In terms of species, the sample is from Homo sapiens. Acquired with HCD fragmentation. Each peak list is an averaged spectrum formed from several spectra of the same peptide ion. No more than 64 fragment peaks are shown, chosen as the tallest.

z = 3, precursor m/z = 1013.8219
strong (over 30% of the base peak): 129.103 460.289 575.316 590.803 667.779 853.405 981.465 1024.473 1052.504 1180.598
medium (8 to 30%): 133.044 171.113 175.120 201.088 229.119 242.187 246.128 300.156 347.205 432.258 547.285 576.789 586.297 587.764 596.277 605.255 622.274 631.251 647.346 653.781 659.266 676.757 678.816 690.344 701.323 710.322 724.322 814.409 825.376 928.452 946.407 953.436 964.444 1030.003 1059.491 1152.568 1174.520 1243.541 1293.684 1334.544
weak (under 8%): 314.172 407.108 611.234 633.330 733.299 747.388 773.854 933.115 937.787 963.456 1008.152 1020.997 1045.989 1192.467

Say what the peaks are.
mz,ion
175.120,y1 +R
347.205,y3 +AT
460.289,y4 +I
575.316,y5 +D
690.344,y6 +D
853.405,y7 +Y
981.465,y8 +Q
1052.504,y9 +A
1180.598,y10 +K
590.803,y10++
1293.684,y11 +I
647.346,y11++
747.388,y13++ +AE
937.787,y24+++
229.119,b2 +LD
586.297,b5 +NSR
701.323,b6 +D
814.409,b7 +L
928.452,b8 +N
1059.491,b9 +M
1174.520,b10 +D
587.764,b10++
1334.544,b11 +C(cam)
667.779,b11++
724.322,b12++ +I
773.854,b13++ +V
1030.003,b18++
963.456,y8-H2O
964.444,y8-NH3
659.266,b11-NH3++
1020.997,b18-H2O++
1008.152,p-NH3+++
171.113,internal VA
201.088,internal AE
242.187,internal IK
300.156,internal VAE
314.172,internal AEI
407.108,internal MDC(cam)
133.044,imm(C(cam))

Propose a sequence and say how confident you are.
{"LDNSRDLNMDC(cam)IVAEIKAQYDDIATR": "99%"}